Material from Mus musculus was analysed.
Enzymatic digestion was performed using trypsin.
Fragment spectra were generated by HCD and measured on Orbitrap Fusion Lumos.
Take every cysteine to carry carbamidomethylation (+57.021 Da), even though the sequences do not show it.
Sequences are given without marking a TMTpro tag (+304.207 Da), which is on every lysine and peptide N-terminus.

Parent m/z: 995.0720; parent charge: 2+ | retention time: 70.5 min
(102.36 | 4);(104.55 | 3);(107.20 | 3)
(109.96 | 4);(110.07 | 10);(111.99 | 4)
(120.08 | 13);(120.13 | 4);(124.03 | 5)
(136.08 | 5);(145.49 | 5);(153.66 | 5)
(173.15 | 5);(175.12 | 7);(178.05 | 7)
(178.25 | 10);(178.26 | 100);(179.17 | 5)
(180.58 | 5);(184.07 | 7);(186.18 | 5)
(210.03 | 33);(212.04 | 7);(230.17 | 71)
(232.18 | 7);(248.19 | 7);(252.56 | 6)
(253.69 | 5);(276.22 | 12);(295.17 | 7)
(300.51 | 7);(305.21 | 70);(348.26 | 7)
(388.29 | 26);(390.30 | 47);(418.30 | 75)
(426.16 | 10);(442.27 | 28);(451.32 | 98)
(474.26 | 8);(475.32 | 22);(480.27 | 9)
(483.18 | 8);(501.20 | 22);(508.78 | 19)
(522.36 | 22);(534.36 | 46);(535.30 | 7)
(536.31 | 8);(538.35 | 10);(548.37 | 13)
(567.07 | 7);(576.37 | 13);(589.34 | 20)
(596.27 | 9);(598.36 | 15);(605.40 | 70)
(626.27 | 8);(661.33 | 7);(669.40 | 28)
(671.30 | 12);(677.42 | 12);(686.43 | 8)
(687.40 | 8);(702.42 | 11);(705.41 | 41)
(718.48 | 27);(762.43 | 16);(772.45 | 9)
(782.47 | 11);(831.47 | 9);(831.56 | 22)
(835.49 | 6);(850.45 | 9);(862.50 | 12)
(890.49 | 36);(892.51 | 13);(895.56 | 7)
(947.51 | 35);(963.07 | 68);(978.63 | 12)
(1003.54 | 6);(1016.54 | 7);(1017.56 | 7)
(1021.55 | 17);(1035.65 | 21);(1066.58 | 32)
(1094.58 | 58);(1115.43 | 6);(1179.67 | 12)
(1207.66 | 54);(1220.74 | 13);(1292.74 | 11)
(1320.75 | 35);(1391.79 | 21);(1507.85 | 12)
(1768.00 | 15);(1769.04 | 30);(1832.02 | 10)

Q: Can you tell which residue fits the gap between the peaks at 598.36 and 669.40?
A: The match is alanine (A): gap 71.04, residue mass 71.04.

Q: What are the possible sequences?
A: IGTEGQGFLIAM(ox)K
Posterior probability: 99%
Close rivals: none

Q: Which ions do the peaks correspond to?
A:
451.32	y1
598.36	y2
669.40	y3
782.47	y4
895.56	y5
418.30	b1
475.32	b2
576.37	b3
705.41	b4
762.43	b5
890.49	b6
947.51	b7
1094.58	b8
1207.66	b9
1320.75	b10
1391.79	b11
534.36	y2-CH4SO
605.40	y3-CH4SO
718.48	y4-CH4SO
831.56	y5-CH4SO
978.63	y6-CH4SO
1035.65	y7-CH4SO
1507.85	y12-CH4SO
687.40	b4-H2O
390.30	a1
548.37	a3
677.42	a4
862.50	a6
1066.58	a8
1179.67	a9
963.07	precursor-CH4SO++
120.08	imm(F)
305.21	whole tag

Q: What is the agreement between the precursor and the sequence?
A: The error is +1.6 ppm relative to the theoretical m/z of 995.0704.

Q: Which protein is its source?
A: Isobutyryl-CoA dehydrogenase, mitochondrial (Acad8, Q9D7B6), residues 257 to 269.